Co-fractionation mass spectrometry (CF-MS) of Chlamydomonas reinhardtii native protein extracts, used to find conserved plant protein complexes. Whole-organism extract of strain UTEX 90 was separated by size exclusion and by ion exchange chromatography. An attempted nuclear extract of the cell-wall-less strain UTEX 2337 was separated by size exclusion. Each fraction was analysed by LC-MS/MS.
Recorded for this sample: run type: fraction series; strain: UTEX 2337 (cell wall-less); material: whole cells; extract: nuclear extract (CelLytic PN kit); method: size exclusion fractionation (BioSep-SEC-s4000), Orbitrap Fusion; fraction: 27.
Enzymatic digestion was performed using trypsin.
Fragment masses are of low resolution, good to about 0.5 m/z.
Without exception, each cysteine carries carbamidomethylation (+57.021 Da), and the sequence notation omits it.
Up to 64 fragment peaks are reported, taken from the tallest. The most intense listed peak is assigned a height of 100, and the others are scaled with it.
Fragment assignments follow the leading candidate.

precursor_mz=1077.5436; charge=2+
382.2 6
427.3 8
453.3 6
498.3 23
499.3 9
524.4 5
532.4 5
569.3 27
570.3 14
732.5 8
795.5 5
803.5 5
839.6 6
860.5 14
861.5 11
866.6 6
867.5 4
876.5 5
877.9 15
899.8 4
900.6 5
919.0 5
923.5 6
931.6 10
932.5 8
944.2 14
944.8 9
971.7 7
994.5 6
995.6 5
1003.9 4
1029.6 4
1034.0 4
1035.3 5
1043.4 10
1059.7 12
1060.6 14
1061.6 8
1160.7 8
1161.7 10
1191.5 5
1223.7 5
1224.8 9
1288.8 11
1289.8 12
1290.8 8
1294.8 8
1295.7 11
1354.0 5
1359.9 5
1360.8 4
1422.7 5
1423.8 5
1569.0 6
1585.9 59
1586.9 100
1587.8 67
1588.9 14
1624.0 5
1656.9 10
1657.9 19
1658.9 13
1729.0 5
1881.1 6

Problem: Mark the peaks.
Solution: 532.4 is y6, 732.5 is y8, 803.5 is y9, 860.5 is y10, 931.6 is y11, 1059.7 is y13, 1160.7 is y14, 1288.8 is y16, 1359.9 is y17, 1585.9 is y19, 1656.9 is y20, 427.3 is b6, 498.3 is b7, 569.3 is b8, 795.5 is b10, 866.6 is b11, 923.5 is b12, 994.5 is b13, 1223.7 is b16, 1294.8 is b17, 1422.7 is b19, 1569.0 is y19-NH3, 499.3 is b7 M+1, 570.3 is b8 M+1, 867.5 is b11 M+1, 1360.8 is y17 M+1, 1423.8 is b19 M+1

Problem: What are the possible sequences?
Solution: AAAAAAAAPEAGATGAAGAAESGLAGK (99%)

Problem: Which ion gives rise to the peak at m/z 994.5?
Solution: The ion at m/z 994.5 is b13, corresponding to the first 13 residues (AAAAAAAAPEAGA), charge 1+.

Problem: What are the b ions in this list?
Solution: b6, b7, b8, b10, b11, b12, b13, b16, b17 and b19.

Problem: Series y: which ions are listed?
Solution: y6, y8, y9, y10, y11, y13, y14, y16, y17, y19 and y20.

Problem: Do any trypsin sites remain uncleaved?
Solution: There are none.